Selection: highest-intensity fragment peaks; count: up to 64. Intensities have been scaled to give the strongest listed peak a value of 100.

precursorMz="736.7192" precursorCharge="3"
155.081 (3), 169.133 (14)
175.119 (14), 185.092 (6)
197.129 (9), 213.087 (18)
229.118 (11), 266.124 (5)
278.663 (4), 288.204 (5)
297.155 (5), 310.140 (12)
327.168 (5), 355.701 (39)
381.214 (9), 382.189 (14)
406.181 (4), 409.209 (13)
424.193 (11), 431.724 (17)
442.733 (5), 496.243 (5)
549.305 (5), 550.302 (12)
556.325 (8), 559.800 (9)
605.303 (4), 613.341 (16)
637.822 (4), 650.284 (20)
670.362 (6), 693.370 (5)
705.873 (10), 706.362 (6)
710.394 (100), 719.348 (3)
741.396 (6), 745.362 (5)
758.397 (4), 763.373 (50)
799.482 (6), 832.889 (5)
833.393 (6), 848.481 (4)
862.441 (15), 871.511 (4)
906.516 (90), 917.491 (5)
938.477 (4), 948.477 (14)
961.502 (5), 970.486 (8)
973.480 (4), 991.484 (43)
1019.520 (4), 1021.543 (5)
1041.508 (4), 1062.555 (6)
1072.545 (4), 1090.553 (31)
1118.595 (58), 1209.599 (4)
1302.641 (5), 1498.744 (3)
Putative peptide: HQSAPELVEVPDPVPGPGQVR
Match probability: 99%
Other candidates: none close
PTMs: none | Calculated mass: 2207.1335 Da | Precursor error: +1.0 ppm | Matched intensity: 81% | Bond coverage: 13 of 20 | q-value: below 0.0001 | Protein match: alcohol dehydrogenase (FRAAL1637, Q0RQ84)
Fragment matches: 710.394 y7, 906.516 y9, 1118.595 y11, 763.373 b7, 991.484 b9, 355.701 y7++, 1090.553 b10, 650.284 b6, 213.087 PD internal, 431.724 b8++, 613.341 y6, 862.441 b8, 169.133 VP-CO internal, 382.189 b7++, 175.119 y1, 409.209 VPDP internal, 310.140 PDP internal, 229.118 VE internal, 424.193 b4, 197.129 VP internal, 559.800 y11++, 556.325 y5, 1062.555 a10, 185.092 PD-CO internal, 266.124 b2, 693.370 y7-NH3, 1021.543 y10, 1302.641 b12, 496.243 b9++, 745.362 b7-H2O, 1072.545 b10-H2O, 278.663 y5++, 406.181 b4-H2O, 973.480 b9-H2O, 1498.744 b14, 155.081 PG internal

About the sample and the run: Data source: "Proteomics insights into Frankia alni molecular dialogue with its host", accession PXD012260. Sample: Frankia alni ACN14a. The sample: strain: ACN14a. Enzyme: trypsin. Spectrometer: Q Exactive.